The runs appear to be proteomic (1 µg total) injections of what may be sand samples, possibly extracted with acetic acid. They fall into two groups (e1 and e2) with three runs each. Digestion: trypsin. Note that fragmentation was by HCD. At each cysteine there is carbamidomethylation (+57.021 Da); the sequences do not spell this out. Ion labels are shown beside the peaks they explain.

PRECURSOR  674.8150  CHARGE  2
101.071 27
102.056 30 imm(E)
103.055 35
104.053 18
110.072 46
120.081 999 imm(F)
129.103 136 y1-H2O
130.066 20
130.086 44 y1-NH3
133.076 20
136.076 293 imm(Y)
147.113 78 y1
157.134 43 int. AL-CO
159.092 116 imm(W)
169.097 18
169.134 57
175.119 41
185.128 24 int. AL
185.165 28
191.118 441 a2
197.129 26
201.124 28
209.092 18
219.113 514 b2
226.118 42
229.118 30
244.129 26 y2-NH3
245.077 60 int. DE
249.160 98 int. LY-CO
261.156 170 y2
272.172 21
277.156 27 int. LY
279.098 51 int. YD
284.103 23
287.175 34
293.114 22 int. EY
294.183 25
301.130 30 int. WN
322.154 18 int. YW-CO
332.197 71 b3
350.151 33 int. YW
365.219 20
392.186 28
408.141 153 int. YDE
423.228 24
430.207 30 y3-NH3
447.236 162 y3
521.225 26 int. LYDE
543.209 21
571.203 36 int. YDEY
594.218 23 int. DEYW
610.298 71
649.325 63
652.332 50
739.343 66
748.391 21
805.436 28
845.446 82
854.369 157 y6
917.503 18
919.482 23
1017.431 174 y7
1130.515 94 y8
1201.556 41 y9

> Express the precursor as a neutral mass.
1347.615 Da, which is the difference m/z − 1.00728 multiplied by 2.

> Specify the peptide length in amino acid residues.
Length: 10 residues.

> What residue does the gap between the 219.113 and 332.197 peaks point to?
Gap: 113.084 | Match: leucine or isoleucine (L/I) | Residue mass: 113.084

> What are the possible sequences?
1) FALYDEYWNK	almost certain, 99%

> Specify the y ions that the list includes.
y1, y2, y3, y6, y7, y8 and y9.

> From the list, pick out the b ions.
b2 and b3.